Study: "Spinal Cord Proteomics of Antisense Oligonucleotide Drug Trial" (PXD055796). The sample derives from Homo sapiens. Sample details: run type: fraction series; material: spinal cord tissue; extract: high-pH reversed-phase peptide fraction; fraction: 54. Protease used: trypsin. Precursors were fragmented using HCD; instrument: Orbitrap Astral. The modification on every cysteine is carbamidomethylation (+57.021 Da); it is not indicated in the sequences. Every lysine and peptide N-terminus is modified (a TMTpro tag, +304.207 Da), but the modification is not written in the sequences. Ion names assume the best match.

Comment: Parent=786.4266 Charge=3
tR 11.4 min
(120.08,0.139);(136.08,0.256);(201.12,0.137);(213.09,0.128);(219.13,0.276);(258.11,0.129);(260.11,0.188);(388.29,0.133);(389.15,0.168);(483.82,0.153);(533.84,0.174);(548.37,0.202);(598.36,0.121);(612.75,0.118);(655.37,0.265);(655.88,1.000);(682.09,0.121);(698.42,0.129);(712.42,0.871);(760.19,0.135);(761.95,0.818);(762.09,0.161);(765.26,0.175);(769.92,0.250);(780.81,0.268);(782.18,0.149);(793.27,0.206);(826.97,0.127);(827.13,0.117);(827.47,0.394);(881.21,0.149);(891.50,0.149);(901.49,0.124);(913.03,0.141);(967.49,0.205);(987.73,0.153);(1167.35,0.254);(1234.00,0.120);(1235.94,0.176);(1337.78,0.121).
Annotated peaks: 201.12 y2-H2O; 219.13 y2; 258.11 int(QE); 260.11 int(MQ); 389.15 int(MQE); 598.36 b5 2+; 655.88 b6 2+; 712.42 b7 2+; 761.95 b8 2+; 827.47 b9 2+; 891.50 b10 2+
Candidates, best first: {"KVEETDIVMQEVETV": 0.99}
Mods: only the fixed ones | Bond coverage: 7 of 14 | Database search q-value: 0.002 | Precursor neutral mass: 2356.258 Da | Specificity: one end was not made by the enzyme